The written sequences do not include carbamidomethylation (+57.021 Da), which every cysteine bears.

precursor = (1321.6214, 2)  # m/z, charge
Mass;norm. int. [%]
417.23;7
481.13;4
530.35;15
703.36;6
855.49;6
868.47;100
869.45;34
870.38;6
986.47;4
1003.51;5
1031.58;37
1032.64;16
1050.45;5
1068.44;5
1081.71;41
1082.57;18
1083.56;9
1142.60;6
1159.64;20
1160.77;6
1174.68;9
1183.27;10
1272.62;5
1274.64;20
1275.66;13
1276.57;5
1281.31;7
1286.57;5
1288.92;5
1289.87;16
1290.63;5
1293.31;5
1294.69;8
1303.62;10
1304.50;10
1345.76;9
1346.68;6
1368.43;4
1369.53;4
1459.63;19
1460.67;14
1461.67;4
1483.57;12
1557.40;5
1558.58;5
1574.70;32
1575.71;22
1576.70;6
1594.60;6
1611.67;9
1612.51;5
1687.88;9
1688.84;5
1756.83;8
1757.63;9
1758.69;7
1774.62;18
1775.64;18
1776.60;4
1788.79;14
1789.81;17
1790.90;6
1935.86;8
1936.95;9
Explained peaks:
y3	417.23
y4	530.35
y7	868.47
y8	1031.58
y9	1159.64
y10	1274.64
y11	1345.76
y12	1459.63
y13	1574.70
y14	1687.88
y15	1788.79
y16	1935.86
y18^2	1081.71
y20^2	1174.68
b4	481.13
b9	1068.44
b10	1183.27
b12	1368.43
b13	1483.57
b14	1611.67
b15	1774.62
y9-NH3	1142.60
b9-H2O	1050.45
b14-NH3	1594.60
y7 iso1	869.45
y8 iso1	1032.64
y9 iso1	1160.77
y10 iso1	1275.66
y11 iso1	1346.68
b12 iso1	1369.53
y12 iso1	1460.67
y13 iso1	1575.71
b14 iso1	1612.51
y14 iso1	1688.84
b15 iso1	1775.64
y15 iso1	1789.81
y16 iso1	1936.95
Sequences that fit:
1) FM[Oxidation]GEPEFTIDNADQYPQILLER: 99%
Modified residues: oxidation on M2; Theoretical neutral mass: 2641.2370 Da; Mass error: -3.3 ppm; Backbone bonds with an ion: 14 of 21

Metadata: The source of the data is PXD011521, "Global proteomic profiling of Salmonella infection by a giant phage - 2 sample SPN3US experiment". The digestion used trypsin. Data acquired on LTQ Orbitrap Velos. Fragment masses are of low resolution, good to about 0.5 m/z.